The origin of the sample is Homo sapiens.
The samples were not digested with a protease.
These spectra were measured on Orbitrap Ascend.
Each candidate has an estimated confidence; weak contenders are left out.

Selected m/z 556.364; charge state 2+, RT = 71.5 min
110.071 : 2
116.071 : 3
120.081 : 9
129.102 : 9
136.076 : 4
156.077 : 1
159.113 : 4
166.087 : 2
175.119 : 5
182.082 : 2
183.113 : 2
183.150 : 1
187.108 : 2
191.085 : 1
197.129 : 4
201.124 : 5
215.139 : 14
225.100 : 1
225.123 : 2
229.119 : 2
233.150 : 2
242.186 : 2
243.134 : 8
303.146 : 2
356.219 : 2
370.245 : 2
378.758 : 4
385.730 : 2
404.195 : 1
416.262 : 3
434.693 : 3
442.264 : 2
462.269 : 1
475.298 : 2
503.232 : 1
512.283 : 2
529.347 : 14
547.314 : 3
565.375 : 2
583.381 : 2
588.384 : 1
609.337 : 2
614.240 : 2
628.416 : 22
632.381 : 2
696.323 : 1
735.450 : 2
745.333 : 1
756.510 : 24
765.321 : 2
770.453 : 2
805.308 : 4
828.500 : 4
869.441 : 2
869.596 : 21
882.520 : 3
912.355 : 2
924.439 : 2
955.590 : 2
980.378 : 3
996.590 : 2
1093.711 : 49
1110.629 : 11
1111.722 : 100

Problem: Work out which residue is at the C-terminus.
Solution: That is arginine (R).

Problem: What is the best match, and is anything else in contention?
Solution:
1. ELIKVLIQR, probability 99%

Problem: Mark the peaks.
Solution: 1111.722 = parent | 756.510 = y6 | 628.416 = y5 | 869.596 = y7 | 529.347 = y4 | 215.139 = a2 | 243.134 = b2 | 175.119 = y1 | 378.758 = y6^2 | 416.262 = y3 | 225.123 = b2-H2O | 370.245 = y6-NH3^2 | 565.375 = b5-H2O | 583.381 = b5 | 356.219 = b3

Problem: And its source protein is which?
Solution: DNA topoisomerase 2-alpha (TOP2A, P11388), residues 1072 to 1080.

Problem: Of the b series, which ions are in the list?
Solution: b2, b3 and b5.